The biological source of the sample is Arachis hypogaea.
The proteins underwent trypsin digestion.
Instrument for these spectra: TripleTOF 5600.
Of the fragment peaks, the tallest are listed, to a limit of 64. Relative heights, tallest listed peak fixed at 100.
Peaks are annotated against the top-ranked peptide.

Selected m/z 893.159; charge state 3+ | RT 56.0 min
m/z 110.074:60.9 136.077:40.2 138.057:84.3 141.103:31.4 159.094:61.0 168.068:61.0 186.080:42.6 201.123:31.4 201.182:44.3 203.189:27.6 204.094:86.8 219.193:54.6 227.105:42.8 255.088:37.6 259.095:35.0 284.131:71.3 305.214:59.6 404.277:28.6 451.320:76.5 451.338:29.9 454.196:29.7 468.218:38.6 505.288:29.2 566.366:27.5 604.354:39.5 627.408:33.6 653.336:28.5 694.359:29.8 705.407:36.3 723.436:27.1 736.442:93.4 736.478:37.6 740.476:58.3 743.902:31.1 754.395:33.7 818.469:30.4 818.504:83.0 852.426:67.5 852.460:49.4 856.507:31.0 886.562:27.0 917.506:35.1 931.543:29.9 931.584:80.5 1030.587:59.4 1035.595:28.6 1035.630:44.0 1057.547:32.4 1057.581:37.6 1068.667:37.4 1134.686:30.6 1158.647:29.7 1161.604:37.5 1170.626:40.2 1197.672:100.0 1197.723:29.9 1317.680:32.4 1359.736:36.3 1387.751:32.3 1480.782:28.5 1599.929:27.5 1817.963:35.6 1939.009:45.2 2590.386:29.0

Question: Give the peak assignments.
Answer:
740.476 y6+
1057.547 y9+ +SDD
1170.626 y10+ +L
1317.680 y11+ +F
1480.782 y12+ +Y
505.288 b2+ +[+304.2054]-EA
604.354 b3+ +V
705.407 b4+ +T
818.504 b5+ +I
931.584 b6+ +I
1197.672 b8+ +HE
754.395 b10++ +YF
723.436 y6-NH3+
110.074 immonium H
136.077 immonium Y

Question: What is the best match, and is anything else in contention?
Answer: [+304.2054]-EAVTIIHEYFLSDDIPELIR
P(correct): 0.99